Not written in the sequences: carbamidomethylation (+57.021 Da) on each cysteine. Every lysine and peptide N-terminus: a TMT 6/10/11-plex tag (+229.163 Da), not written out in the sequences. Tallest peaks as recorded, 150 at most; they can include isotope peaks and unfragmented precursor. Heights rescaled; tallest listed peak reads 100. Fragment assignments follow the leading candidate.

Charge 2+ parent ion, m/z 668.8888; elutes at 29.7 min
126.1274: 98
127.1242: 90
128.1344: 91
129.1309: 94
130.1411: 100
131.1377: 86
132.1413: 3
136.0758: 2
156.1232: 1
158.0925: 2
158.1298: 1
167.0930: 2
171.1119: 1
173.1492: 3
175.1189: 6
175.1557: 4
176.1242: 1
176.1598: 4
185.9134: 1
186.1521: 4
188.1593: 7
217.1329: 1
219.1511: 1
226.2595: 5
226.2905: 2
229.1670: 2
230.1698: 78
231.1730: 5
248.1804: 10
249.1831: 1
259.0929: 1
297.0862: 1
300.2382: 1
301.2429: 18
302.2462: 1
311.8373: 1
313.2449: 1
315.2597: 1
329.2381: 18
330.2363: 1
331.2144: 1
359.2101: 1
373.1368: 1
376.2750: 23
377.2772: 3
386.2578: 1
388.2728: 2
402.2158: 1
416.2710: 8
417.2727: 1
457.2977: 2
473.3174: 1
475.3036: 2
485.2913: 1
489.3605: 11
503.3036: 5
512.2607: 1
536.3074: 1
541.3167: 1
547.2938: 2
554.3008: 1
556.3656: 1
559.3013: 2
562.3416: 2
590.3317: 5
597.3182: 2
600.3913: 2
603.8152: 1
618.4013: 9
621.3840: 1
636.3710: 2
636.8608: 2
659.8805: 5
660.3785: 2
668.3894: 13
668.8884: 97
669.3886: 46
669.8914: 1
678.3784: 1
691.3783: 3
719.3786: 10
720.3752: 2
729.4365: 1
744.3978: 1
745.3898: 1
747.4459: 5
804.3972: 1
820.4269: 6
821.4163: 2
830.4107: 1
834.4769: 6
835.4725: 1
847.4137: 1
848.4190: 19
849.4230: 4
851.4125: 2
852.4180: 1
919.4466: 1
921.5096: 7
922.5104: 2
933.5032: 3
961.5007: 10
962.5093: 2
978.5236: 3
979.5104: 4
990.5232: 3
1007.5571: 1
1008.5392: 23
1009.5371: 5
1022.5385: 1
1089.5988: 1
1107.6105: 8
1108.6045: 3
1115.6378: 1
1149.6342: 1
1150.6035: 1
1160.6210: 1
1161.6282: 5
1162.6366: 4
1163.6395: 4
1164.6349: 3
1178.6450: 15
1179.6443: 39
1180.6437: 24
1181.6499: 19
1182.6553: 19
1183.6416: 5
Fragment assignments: y1 +K = 376.2750, y2 +L = 489.3605, y3 +E = 618.4013, y4 +E = 747.4459, y5 +S = 834.4769, y6 +S = 921.5096, y7 +S = 1008.5392, b1 +V = 329.2381, b2 +S = 416.2710, b3 +S = 503.3036, b4 +S = 590.3317, b5 +E = 719.3786, b6 +E = 848.4190, b7 +L = 961.5007, y3-H2O = 600.3913, y4-H2O = 729.4365, y7-H2O = 990.5232, b3-H2O = 485.2913, b6-H2O = 830.4107, a1 = 301.2429, a2 = 388.2728, a3 = 475.3036, a4 = 562.3416, a5 = 691.3783, a6 = 820.4269, a7 = 933.5032, prec-H2O^2+ = 659.8805, prec^2+ = 668.8884, tag ion = 230.1698, reporter = 126.1274, reporter = 127.1242, reporter = 128.1344, reporter = 129.1309, reporter = 130.1411, reporter = 131.1377, reporter iso1 = 132.1413, tag ion iso1 = 231.1730, a1 iso1 = 302.2462, y1 iso1 = 377.2772, b2 iso1 = 417.2727, prec-H2O^2+ iso1 = 660.3785, prec^2+ iso1 = 669.3886, prec^2+ iso2 = 669.8914, b6 iso1 = 849.4230, y6 iso1 = 922.5104, b7 iso1 = 962.5093, y7 iso1 = 1009.5371
Proposed peptide: VSSSEELK (confidence 0.99)
Elemental formula: C52[13C]8H103N11[15N]2O20 | Bonds covered: 7 of 7 | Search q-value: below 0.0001 | From protein: E3 ISG15--protein ligase HERC5 (HERC5, Q9UII4) | Location: 344-351 | Taxon: Homo sapiens | Observed mass: 1335.763 Da | Order not fixed by the main ion series: none

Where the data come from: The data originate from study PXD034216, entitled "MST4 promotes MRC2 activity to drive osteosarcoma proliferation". Sample species: Homo sapiens. Proteolysis: trypsin. The spectra come from Orbitrap Fusion, and fragmentation was by HCD.